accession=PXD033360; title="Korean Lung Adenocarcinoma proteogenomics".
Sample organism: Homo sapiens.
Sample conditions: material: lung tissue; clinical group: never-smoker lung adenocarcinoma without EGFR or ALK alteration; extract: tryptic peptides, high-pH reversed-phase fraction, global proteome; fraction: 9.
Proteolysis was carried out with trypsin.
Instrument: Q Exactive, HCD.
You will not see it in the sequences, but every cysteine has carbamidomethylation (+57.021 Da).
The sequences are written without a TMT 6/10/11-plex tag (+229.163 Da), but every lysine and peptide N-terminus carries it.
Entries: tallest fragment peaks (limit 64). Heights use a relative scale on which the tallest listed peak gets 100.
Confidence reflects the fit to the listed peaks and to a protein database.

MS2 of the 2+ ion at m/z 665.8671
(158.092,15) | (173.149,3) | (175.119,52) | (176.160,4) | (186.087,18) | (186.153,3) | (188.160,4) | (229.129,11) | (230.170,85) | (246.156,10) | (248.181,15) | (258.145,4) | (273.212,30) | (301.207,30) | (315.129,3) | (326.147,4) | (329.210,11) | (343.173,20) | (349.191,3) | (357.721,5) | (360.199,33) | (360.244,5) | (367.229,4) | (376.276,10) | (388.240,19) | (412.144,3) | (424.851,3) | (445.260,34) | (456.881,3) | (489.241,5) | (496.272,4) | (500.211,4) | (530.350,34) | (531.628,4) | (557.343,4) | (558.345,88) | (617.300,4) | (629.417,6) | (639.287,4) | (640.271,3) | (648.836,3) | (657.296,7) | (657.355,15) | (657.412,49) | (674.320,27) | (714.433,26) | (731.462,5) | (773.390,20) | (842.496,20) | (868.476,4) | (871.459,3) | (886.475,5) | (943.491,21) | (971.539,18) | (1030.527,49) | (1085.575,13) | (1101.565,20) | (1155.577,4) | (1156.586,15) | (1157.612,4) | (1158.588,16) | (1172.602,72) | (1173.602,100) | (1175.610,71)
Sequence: ASGLVGQENAR [99%]
Mods: only the fixed ones
From protein: RuvB-like 1 (RUVBL1, Q9Y265)
Protein positions: 36-46
Observed mass: 1329.720 Da
Peptide ends: one end was not made by the enzyme
Assigned peaks: 558.345 [b4], 230.170 [cleaved tag], 175.119 [y1], 657.412 [b5], 1030.527 [y10], 530.350 [a4], 445.260 [b3], 360.199 [y3], 301.207 [b1], 273.212 [a1], 674.320 [y6], 714.433 [b6], 943.491 [y9], 773.390 [y7], 343.173 [y3-NH3], 842.496 [b7], 388.240 [b2], 186.087 [int(GQ)], 971.539 [b8], 657.355 [p-NH3++], 158.092 [y1-NH3], 1085.575 [b9], 229.129 [y2-NH3], 246.156 [y2], 657.296 [y6-NH3], 629.417 [a5], 886.475 [y8], 360.244 [a2], 489.241 [y4], 258.145 [int(SGL)], 617.300 [y5], 315.129 [int(GQE)]